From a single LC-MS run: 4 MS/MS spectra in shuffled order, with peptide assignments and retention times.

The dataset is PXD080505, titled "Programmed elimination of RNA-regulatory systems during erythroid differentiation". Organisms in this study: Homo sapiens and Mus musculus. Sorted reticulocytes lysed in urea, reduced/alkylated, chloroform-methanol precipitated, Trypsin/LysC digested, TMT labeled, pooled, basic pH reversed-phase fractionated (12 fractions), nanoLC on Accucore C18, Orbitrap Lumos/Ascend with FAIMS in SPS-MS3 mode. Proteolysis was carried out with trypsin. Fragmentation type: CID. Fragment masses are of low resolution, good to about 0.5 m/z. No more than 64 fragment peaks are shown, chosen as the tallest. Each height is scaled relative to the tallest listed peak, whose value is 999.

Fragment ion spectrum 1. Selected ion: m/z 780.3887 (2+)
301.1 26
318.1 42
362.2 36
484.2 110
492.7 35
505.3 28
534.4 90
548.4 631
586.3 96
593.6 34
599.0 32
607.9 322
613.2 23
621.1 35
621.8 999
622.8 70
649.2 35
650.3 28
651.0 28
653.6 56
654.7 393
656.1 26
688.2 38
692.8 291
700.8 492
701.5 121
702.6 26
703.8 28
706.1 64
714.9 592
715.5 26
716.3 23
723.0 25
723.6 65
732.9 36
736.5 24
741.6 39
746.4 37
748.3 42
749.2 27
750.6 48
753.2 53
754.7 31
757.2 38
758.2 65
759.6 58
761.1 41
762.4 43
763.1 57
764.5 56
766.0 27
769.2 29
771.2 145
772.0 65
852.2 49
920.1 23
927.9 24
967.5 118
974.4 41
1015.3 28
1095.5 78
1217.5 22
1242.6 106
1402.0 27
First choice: (+229.16)-EQVHEDQFWL
Certainty: confident, 99%
Also possible: none close
Peak annotations:
- 318.1: y2
- 484.2: b6²⁺
- 548.4: b7²⁺
- 586.3: b3
- 621.8: b8²⁺
- 714.9: b9²⁺
- 771.2: parent-H2O²⁺
- 967.5: b6
- 974.4: y7
- 1095.5: b7
- 1242.6: b8
Elution time: 61.0 minutes

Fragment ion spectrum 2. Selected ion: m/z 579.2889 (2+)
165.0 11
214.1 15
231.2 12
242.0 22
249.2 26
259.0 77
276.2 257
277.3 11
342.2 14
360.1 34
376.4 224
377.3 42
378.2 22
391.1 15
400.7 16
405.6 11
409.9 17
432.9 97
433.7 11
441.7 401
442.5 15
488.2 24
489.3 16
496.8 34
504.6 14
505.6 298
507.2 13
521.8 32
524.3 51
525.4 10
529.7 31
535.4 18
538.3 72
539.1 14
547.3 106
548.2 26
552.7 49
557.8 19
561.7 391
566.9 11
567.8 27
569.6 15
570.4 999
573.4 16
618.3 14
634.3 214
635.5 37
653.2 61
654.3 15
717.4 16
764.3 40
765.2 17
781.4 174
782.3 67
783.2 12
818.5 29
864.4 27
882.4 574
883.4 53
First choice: FQTM(+15.99)EEK(+229.16)
Certainty: confident, 99%
Also possible: none close
Peak annotations:
- 259.0: b2-NH3
- 276.2: b2
- 360.1: b3-NH3
- 376.4: y1
- 432.9: y5-H2O²⁺
- 441.7: y5²⁺
- 488.2: y2-NH3
- 505.6: y2
- 524.3: b4
- 525.4: b4 13C
- 570.4: parent-H2O²⁺
- 634.3: y3
- 635.5: y3 13C
- 653.2: b5
- 654.3: b5 13C
- 781.4: y4
- 864.4: y5-H2O
- 882.4: y5
- 883.4: y5 13C
Elution time: 7.8 minutes

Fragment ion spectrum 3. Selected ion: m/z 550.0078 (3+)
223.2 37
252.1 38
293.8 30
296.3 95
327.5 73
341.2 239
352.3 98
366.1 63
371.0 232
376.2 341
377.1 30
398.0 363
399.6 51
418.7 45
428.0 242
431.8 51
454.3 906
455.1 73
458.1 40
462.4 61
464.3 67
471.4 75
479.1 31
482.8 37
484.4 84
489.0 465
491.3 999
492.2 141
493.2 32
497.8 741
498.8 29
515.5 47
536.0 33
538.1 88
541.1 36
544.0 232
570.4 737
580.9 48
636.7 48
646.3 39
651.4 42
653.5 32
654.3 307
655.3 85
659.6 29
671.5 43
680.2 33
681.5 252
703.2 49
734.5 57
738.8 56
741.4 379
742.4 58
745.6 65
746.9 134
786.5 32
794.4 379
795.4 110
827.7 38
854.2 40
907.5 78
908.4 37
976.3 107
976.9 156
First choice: (+229.16)-LQPLLISYDK(+229.16)
Certainty: confident, 99%
Also possible: none close
Peak annotations:
- 341.2: b4²⁺
- 376.2: y1
- 377.1: y1 13C
- 398.0: b5²⁺
- 428.0: y5²⁺
- 454.3: b6²⁺
- 484.4: y6²⁺
- 489.0: b7-H2O²⁺
- 491.3: y2
- 492.2: y2 13C
- 497.8: b7²⁺
- 544.0: parent-H2O³⁺
- 570.4: b8-H2O²⁺
- 654.3: y3
- 655.3: y3 13C
- 681.5: b4
- 741.4: y4
- 742.4: y4 13C
- 794.4: b5
- 795.4: b5 13C
- 907.5: b6
- 908.4: b6 13C
Elution time: 79.2 minutes

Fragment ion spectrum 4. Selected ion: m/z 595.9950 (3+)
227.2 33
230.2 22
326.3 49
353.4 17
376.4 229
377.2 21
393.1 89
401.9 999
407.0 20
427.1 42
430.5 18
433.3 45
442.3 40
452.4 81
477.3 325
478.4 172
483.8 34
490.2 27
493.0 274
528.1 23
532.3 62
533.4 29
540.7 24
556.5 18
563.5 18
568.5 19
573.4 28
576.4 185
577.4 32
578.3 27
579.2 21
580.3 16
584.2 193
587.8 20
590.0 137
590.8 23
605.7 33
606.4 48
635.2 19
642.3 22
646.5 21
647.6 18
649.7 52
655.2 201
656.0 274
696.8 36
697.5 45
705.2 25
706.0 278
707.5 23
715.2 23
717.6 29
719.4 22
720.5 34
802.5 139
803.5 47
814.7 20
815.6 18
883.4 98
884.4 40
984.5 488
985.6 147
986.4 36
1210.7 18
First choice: (+229.16)-M(+15.99)LETYTPEVTK(+229.16)
Certainty: confident, 99%
Also possible: none close
Peak annotations:
- 376.4: y1
- 393.1: y5-H2O²⁺ or y5-NH3²⁺
- 401.9: y5²⁺
- 433.3: b5-H2O²⁺
- 442.3: b5²⁺
- 452.4: y6²⁺
- 477.3: y2
- 483.8: b6-H2O²⁺
- 490.2: b2
- 493.0: b6²⁺
- 532.3: b7-H2O²⁺
- 576.4: y3
- 577.4: y3 13C
- 584.2: y8²⁺
- 590.0: parent-H2O³⁺
- 655.2: b9²⁺
- 706.0: b10²⁺
- 720.5: b4
- 802.5: y5
- 803.5: y5 13C
- 883.4: b5
- 884.4: b5 13C
- 984.5: b6
- 985.6: b6 13C
Elution time: 43.1 minutes